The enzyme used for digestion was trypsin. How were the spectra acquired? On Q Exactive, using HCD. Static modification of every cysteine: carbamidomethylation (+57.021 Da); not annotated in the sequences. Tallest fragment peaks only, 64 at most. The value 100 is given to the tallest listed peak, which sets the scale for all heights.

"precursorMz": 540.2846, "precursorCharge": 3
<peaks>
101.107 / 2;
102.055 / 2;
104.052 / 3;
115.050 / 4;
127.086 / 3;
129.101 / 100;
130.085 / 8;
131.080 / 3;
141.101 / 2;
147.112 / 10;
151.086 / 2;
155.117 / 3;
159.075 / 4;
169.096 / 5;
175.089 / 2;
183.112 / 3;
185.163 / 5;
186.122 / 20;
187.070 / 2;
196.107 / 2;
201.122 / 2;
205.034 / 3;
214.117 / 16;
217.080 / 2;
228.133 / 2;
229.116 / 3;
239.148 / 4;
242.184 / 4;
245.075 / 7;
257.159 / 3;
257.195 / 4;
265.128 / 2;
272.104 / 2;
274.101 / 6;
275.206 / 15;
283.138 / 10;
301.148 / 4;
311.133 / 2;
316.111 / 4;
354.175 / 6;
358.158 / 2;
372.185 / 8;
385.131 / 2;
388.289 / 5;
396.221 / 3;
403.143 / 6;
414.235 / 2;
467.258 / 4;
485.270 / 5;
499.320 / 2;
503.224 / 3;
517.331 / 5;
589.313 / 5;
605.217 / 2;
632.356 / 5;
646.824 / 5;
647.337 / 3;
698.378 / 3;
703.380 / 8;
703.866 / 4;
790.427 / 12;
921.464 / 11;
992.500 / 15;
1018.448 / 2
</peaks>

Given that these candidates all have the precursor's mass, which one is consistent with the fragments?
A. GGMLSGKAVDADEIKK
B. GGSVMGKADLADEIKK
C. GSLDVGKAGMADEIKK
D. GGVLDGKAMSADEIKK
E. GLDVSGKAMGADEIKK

The answer is D.

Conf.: secure
Labelled peaks:
ion	m/z
y1	147.112
y2	275.206
y3	388.289
y4	517.331
y5	632.356
y7	790.427
y8	921.464
y9	992.500
y11^2+	589.313
y12^2+	646.824
b2	115.050
b3	214.117
b8	698.378
y1-H2O	129.101
y1-NH3	130.085
y2-H2O	257.195
y4-H2O	499.320
b3-H2O	196.107
a3	186.122
GKA internal	257.159
SAD internal	274.101
DGK internal	301.148
ADE internal	316.111
DEI internal	358.158
DGKA internal	372.185
SADE internal	403.143
LDGK internal	414.235
immonium K	101.107
immonium E	102.055
immonium M	104.052